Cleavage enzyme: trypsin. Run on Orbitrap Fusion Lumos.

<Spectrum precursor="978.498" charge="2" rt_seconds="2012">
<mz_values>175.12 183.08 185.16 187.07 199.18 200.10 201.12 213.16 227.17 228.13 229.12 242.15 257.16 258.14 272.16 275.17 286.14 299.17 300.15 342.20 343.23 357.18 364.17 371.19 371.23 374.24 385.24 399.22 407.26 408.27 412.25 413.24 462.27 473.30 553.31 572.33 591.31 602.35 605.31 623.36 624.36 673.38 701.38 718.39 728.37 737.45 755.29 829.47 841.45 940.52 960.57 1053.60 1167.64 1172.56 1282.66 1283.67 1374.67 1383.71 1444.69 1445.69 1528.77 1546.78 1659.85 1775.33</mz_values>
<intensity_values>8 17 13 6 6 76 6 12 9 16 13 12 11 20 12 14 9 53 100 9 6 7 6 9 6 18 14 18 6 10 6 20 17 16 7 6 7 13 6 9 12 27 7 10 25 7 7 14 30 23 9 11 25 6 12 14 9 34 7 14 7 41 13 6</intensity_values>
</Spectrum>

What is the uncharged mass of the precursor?
Multiplying (m/z − 1.00728) by 2 gives a neutral mass of 1954.981 Da.

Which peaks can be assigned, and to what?
275.17 y2 +QK, 374.24 y3 +V, 473.30 y4 +V, 602.35 y5 +E, 673.38 y6 +A, 829.47 y8 +GV, 1444.69 y14, 187.07 b2 +AD, 300.15 b3 +L, 413.24 b4 +I, 257.16 y2-H2O, 258.14 y2-NH3, 272.16 a3, 385.24 a4, 228.13 int(GVA), 342.20 int(DLI), 357.18 int(GVAE), 371.23 int(IVAS), 399.22 int(VAEV)

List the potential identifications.
ADLIVASNNNDGVAEVVQK (high)

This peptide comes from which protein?
Cof-like hydrolase (Fjoh_5042, A5F9S5), residues 245 to 263.